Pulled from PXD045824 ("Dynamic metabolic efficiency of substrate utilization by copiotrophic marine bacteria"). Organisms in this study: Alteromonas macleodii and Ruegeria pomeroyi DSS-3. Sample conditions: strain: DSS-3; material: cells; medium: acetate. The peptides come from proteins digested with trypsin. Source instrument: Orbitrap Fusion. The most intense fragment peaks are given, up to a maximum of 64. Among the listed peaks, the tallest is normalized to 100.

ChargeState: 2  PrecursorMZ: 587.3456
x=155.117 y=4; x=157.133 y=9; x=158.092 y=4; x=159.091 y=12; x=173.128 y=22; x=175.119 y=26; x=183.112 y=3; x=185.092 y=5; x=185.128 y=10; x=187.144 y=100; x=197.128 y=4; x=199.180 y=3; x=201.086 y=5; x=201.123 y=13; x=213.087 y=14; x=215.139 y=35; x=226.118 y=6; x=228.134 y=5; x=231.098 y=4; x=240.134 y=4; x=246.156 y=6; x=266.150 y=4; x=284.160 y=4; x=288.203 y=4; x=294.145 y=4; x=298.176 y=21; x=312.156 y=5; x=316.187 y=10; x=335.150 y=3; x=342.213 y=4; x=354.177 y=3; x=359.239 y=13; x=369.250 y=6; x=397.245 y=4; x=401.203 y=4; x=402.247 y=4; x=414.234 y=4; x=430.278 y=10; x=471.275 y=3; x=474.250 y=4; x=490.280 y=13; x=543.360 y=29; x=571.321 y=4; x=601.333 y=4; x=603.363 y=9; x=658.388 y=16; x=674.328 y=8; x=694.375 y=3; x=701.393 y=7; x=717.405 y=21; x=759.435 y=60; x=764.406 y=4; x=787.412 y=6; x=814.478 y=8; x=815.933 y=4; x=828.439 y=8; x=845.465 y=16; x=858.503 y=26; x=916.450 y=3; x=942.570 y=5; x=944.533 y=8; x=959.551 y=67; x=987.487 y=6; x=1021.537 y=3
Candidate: TLTVTDLAIAR
Match confidence: confident, 99%
Molecular formula: C51H92N14O17; Calculated mass: 1172.6765 Da; Intensity explained: 68%; Bond coverage: 9 of 10; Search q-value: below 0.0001; Species: Ruegeria pomeroyi; Measured neutral mass: 1172.677 Da; Stretches of unproven order: T1-L2
Peak identities:
175.119,y1
246.156,y2
359.239,y3
430.278,y4
543.360,y5
658.388,y6
759.435,y7
858.503,y8
959.551,y9
215.139,b2
316.187,b3
158.092,y1-NH3
342.213,y3-NH3
471.275,y9-H2O 2+
197.128,b2-H2O
298.176,b3-H2O
397.245,b4-H2O
187.144,a2
157.133,internal LA-CO
173.128,internal TV-CO
183.112,internal TV-H2O
185.128,internal LA
201.123,internal TV
369.250,internal LAIA
401.203,internal TDLA
Likely interfering peptide: ETVQNLMALR, 2+, precursor 587.82. Ions: b2 231.098, y2 288.203, y4 490.280, y5 603.363, y6 717.405, y7 845.465, y8 944.533